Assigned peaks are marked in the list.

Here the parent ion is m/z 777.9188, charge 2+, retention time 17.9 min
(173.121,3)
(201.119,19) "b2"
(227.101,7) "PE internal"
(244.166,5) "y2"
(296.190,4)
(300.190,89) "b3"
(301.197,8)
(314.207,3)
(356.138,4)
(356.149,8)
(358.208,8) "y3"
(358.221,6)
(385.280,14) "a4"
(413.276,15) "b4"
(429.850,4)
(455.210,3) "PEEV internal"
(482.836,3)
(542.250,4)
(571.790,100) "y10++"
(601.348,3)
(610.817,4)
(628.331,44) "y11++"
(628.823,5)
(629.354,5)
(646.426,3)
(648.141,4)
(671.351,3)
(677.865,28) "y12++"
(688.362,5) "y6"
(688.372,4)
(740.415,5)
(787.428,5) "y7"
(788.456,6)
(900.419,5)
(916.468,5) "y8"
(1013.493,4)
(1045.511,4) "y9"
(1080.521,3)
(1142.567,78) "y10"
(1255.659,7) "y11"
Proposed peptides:
* TVVLPEEVSKDNPK, 99%
Modifications: none | Cleavages seen: 9 of 13 | Protein: Clusterin (Clu, Q06890) | Position in protein: 415-428 | Organism: Mus musculus | Observed mass: 1553.823 Da | Order not fixed by the main ion series: T1-V2, S9-D11, P13-K14

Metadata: Taxonomy: Mus musculus. Sample details: material: plasma; extract: endogenous peptide extract. The analysis was done without digesting the sample with a protease. The spectra were recorded on timsTOF HT.